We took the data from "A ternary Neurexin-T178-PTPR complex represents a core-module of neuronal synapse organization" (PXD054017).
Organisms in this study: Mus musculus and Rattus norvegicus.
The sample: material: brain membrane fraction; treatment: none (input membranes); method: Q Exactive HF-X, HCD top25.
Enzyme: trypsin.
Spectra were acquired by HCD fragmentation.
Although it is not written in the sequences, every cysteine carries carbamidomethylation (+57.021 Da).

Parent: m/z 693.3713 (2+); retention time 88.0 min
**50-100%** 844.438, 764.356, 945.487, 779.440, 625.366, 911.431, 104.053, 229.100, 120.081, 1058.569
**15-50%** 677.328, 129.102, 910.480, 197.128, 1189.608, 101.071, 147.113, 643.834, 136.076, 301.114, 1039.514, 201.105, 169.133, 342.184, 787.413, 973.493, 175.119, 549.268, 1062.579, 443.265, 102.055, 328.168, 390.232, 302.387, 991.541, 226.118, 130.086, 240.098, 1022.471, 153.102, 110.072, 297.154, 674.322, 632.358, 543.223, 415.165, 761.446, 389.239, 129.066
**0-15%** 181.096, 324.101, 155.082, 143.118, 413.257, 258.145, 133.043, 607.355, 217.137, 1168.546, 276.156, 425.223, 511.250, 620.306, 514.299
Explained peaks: [(147.113, "y1 +K"), (390.232, "y4 +SGV"), (632.358, "y6 +LE"), (844.438, "y8 +PD"), (945.487, "y9 +T"), (1058.569, "y10 +I"), (1189.608, "y11 +M"), (643.834, "y12++ +P"), (197.128, "b2 +VP"), (328.168, "b3 +M"), (129.102, "y1-H2O"), (130.086, "y1-NH3"), (169.133, "a2"), (342.184, "int(PMI)"), (102.055, "immonium E"), (104.053, "immonium M")]
Assignment: VPMITPDLESGVK (confidence 0.99)
Theoretical neutral mass: 1384.7272 Da; Share of listed intensity explained: 34%; Cleavages seen: 8 of 12; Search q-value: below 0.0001; Measured neutral mass: 1384.728 Da
Likely also present: KPQASLPGMEQFSGACLEK, 3+, precursor 693.34. Ions: y2 276.156, y3 389.239, y4 549.268, y5 620.306, b6 625.366, y6 677.328, y7 764.356, b8 779.440, b9 910.480, y8 911.431, b10 1039.514